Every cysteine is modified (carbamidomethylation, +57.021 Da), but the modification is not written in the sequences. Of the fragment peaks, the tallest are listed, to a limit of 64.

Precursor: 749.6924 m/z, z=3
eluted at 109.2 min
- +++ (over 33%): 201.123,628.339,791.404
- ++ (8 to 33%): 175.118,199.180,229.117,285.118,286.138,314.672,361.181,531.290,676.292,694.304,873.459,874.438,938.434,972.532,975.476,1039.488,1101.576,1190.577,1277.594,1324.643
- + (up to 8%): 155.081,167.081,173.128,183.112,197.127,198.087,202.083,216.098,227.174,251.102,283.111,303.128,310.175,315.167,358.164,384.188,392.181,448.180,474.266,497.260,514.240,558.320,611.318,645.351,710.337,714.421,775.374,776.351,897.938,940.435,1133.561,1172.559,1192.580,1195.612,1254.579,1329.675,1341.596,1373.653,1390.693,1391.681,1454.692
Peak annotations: 175.118 -> y1; 361.181 -> y3; 474.266 -> y4; 531.290 -> y5; 628.339 -> y6; 314.672 -> y6 2+; 791.404 -> y7; 938.434 -> y8; 1039.488 -> y9; 1254.579 -> y12; 1341.596 -> y13; 1454.692 -> y14; 229.117 -> b2; 392.181 -> b3; 694.304 -> b6; 611.318 -> y6-NH3; 874.438 -> y8-CH4SO; 1133.561 -> y11-CH4SO; 1390.693 -> y14-CH4SO; 676.292 -> b6-H2O; 776.351 -> b7-NH3; 975.476 -> b9-H2O; 1190.577 -> b12-H2O; 201.123 -> a2; 155.081 -> int(PG); 198.087 -> int(NT-H2O); 202.083 -> int(SN); 216.098 -> int(NT); 251.102 -> int(YS); 285.118 -> int(SNT-H2O); 303.128 -> int(SNT); 315.167 -> int(NTV)
Peptide candidates:
1) DLYSNTVLSGGTTM[Oxidation]YPGIADR (99%)
Molecular formula: C96H151N25O35S; Theoretical neutral mass: 2246.0525 Da; Mass error: +1.3 ppm; Bonds covered: 14 of 20; From protein: ACTB_G1 (MEDL_28024, A0A8S3SB04); Taxon: Mytilus edulis; Measured neutral mass: 2246.055 Da

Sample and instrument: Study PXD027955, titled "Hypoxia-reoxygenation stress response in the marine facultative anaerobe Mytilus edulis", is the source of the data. Sample source (organism): Mytilus edulis. Sample details: material: digestive gland mitochondria; extract: phosphoprotein enrichment; treatment: normoxic control. The peptides result from digestion with trypsin. The experiment used Q Exactive as its mass spectrometer.